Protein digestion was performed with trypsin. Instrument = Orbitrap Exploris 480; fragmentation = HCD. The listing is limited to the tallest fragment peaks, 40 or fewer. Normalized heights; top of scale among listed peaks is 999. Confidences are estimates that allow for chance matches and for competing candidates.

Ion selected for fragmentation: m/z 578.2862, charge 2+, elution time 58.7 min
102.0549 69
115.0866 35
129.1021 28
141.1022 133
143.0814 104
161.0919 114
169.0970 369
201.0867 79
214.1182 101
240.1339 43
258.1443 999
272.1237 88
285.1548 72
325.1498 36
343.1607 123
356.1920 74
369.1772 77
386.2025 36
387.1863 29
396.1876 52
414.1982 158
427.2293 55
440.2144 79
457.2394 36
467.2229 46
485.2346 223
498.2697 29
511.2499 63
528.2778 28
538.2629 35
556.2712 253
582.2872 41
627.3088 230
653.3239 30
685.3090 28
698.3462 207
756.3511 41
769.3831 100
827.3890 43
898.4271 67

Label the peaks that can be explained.
161.0919	y2
258.1443	y3
387.1863	y4
143.0814	b2
214.1182	b3
343.1607	b4
414.1982	b5
485.2346	b6
556.2712	b7
627.3088	b8
698.3462	b9
769.3831	b10
898.4271	b11
240.1339	y3-H2O
369.1772	y4-H2O
440.2144	y5-H2O
511.2499	y6-H2O
582.2872	y7-H2O
653.3239	y8-H2O
325.1498	b4-H2O
396.1876	b5-H2O
467.2229	b6-H2O
538.2629	b7-H2O
115.0866	a2
386.2025	a5
457.2394	a6
528.2778	a7
141.1022	internal-PA-CO
169.0970	internal-PA
201.0867	internal-AE
272.1237	internal-AAE
285.1548	internal-AAAA
102.0549	imm(E)

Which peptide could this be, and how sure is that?
AAAEAAAAAAEPAA (0.99)

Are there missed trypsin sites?
No, none.